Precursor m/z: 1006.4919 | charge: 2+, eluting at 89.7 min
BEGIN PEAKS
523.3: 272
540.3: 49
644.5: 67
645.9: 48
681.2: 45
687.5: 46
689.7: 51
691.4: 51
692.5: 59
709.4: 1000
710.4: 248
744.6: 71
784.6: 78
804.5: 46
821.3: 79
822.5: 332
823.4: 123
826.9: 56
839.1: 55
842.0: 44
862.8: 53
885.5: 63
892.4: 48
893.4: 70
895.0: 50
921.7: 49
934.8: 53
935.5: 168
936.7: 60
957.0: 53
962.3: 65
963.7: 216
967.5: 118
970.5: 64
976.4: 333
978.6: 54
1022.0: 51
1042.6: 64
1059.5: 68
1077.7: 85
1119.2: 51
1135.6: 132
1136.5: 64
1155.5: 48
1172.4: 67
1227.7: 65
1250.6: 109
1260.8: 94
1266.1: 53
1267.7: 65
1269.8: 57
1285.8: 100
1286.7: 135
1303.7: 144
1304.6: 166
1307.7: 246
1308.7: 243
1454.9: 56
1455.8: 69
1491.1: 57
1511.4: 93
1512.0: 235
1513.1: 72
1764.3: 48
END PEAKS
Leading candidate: EVTK(carb)GFGDEALIGEGSFGR (probable, 90%)
Mods: carbamylation on K4
Monoisotopic mass: 2010.9647 Da
Error: +2.3 ppm
Share of listed intensity explained: 52%
Bonds covered: 9 of 18
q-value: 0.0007
Order taken from the database: E1-V2, K4-F6, E9-A10, G13-E14, G15-R19
Peak labels: 523.3 (y5); 709.4 (y7); 822.5 (y8); 935.5 (y9); 1135.6 (y11); 1250.6 (y12); 1307.7 (y13); 842.0 (y16²⁺); 892.4 (y17²⁺); 1077.7 (b10); 1303.7 (b12); 691.4 (y7-H2O); 540.3 (b5-H2O); 687.5 (b6-H2O); 1059.5 (b10-H2O); 1285.8 (b12-H2O); 1286.7 (b12-NH3); 710.4 (y7 13C); 823.4 (y8 13C); 1136.5 (y11 13C); 1308.7 (y13 13C)

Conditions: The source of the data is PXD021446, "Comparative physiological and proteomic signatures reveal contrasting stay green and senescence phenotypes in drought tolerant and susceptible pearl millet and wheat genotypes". The study covers Triticum aestivum and [Pennisetum] glaucum subsp. monodii. Recorded for this sample: extract: total protein, SDS-PAGE pre-fractionated, in-gel tryptic digest. Proteolysis was carried out with trypsin. Peptides were fragmented with CID and the spectra were recorded on LTQ Orbitrap Elite. Low-resolution MS/MS; allow 0.5 m/z on fragment masses.